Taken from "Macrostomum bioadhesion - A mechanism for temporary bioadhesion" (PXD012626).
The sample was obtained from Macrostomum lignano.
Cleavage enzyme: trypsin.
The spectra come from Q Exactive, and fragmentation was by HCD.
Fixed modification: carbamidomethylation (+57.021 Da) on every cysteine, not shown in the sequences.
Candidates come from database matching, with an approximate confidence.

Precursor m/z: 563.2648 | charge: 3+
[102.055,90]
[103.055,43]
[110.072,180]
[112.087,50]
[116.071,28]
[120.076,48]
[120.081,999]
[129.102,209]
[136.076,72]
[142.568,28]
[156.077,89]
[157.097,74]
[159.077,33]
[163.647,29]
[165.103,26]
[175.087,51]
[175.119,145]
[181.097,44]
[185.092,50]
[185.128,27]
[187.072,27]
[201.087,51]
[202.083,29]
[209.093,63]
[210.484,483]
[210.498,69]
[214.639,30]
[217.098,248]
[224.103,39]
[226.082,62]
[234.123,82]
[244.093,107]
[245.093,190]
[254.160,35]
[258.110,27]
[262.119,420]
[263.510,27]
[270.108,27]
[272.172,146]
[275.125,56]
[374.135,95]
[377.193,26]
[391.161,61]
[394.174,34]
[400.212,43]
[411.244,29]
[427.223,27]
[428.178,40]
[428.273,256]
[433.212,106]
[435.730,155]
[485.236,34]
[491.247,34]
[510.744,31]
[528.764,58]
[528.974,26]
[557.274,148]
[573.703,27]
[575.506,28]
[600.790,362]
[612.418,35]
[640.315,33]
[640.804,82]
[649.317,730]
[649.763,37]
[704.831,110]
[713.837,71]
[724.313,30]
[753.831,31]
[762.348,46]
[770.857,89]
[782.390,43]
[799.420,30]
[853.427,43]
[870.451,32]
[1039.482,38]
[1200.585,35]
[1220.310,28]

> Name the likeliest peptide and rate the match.
FNEPSGGEAGAQDRPR [99%]

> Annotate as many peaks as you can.
102.055 (immonium E), 112.087 (immonium R-NH3), 120.081 (immonium F), 157.097 (PS-CO internal), 159.077 (GE-CO internal), 175.119 (y1), 185.092 (PS internal), 187.072 (GE internal), 201.087 (EA internal), 202.083 (SGG internal), 214.639 (y3²⁺), 226.082 (NE-H2O internal), 234.123 (a2), 244.093 (NE internal), 245.093 (b2-NH3), 254.160 (y2-H2O), 258.110 (GEA internal), 262.119 (b2), 272.172 (y2), 374.135 (b3-NH3), 391.161 (b3), 400.212 (y7²⁺), 411.244 (y3-NH3), 428.178 (NEPS internal), 428.273 (y3), 433.212 (y13³⁺), 435.730 (y8²⁺), 491.247 (y9-H2O²⁺), 528.764 (y10²⁺), 557.274 (y11²⁺), 600.790 (y12²⁺), 640.315 (y13-H2O²⁺), 640.804 (y13-NH3²⁺), 649.317 (y13²⁺), 704.831 (y14-H2O²⁺), 713.837 (y14²⁺), 762.348 (y15-NH3²⁺), 770.857 (y15²⁺), 782.390 (y7-NH3), 799.420 (y7), 853.427 (y8-NH3), 870.451 (y8), 1039.482 (y10-NH3)